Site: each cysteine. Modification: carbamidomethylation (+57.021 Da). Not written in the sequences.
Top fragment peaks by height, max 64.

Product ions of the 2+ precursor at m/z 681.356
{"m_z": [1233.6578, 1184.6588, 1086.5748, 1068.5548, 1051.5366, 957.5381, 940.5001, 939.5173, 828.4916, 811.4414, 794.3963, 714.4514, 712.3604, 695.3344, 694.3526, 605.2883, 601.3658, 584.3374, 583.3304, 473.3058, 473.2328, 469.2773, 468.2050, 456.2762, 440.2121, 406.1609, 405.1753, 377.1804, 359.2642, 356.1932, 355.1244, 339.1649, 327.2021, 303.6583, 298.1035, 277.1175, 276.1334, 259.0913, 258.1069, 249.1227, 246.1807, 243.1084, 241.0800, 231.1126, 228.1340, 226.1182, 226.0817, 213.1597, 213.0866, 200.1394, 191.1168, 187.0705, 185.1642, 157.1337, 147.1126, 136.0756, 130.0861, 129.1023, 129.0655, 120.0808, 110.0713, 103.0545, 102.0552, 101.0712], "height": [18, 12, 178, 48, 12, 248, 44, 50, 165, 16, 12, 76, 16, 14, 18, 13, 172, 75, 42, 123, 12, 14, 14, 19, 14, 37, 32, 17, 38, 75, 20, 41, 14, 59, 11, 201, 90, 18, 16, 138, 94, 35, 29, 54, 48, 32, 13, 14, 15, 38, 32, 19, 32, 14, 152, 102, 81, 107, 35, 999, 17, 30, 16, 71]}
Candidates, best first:
1. GAFEENIQNLVK (prob. 0.99)
Modifications: none
Share of listed intensity explained: 83%
Bond coverage: 10 of 11
Source protein: ATP-dependent Clp protease ATP-binding subunit (IGS65_003420, A0AAX1K4C1)
Residues: 169-180
Taxon: Streptococcus mutans
Measured neutral mass: 1360.697 Da
Stretches of unproven order: G1-A2
Ion assignments: 101.0712 a2, 102.0552 imm E, 120.0808 imm F, 129.0655 b2, 129.1023 y1-H2O, 130.0861 y1-NH3, 147.1126 y1, 185.1642 int LV-CO, 200.1394 int NI-CO, 213.1597 int LV, 228.1340 int NI, 241.0800 int EE-H2O, 243.1084 int QN, 246.1807 y2, 249.1227 int FE-CO, 259.0913 int EE, 276.1334 b3, 277.1175 int FE, 327.2021 int NLV, 356.1932 int NIQ, 359.2642 y3, 377.1804 a4, 405.1753 b4, 406.1609 int FEE, 456.2762 y4-NH3, 469.2773 int IQNL, 473.3058 y4, 584.3374 y5-NH3, 601.3658 y5, 714.4514 y6, 828.4916 y7, 939.5173 y8-H2O, 940.5001 y8-NH3, 957.5381 y8, 1086.5748 y9

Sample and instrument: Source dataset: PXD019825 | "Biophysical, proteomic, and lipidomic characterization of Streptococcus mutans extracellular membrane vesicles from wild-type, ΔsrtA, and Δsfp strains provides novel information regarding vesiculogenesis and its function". The analysed material came from Streptococcus mutans serotype C. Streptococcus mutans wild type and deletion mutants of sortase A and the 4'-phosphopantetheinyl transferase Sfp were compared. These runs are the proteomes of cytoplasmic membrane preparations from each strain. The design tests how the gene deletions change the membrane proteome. Sample conditions: material: cytoplasmic membrane; medium: Terleckyj defined medium; genotype: wild type. The digestion used trypsin. Analysis was carried out on Q Exactive HF.